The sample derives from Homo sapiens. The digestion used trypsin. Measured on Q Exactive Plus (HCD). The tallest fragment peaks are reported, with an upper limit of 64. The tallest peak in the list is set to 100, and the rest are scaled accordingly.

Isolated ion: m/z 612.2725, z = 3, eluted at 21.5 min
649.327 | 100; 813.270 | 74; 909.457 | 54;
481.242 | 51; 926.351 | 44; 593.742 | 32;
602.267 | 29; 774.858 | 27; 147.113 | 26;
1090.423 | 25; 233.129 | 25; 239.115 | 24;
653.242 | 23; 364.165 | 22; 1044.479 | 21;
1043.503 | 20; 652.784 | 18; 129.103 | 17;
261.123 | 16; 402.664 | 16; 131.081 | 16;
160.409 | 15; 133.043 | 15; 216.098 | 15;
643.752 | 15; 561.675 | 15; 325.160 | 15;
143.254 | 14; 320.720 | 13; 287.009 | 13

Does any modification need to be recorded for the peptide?
Yes. Reportable: carbamidomethylation on C10, carbamidomethylation on C11 and carbamidomethylation on C13.

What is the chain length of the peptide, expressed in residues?
The peptide is 15 residues long.

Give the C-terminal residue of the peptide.
K (lysine).

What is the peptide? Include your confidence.
THLEPAPYIC[Carbamidomethyl]C[Carbamidomethyl]EC[Carbamidomethyl]GK
Probability: 90%
Next best: none close

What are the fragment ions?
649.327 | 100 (b6); 813.270 | 74 (y6); 909.457 | 54 (b8);
481.242 | 51 (b4); 926.351 | 44 (y7); 593.742 | 32 (y9(2+));
602.267 | 29 (?); 774.858 | 27 (?); 147.113 | 26 (y1);
1090.423 | 25 (?); 233.129 | 25 (internal PY-28); 239.115 | 24 (b2);
653.242 | 23 (y5); 364.165 | 22 (y3); 1044.479 | 21 (?);
1043.503 | 20 (?); 652.784 | 18 (?); 129.103 | 17 (y1-18);
261.123 | 16 (internal PY); 402.664 | 16 (?); 131.081 | 16 (?);
160.409 | 15 (?); 133.043 | 15 (imm C(cam)); 216.098 | 15 (?);
643.752 | 15 (?); 561.675 | 15 (?); 325.160 | 15 (?);
143.254 | 14 (?); 320.720 | 13 (?); 287.009 | 13 (?)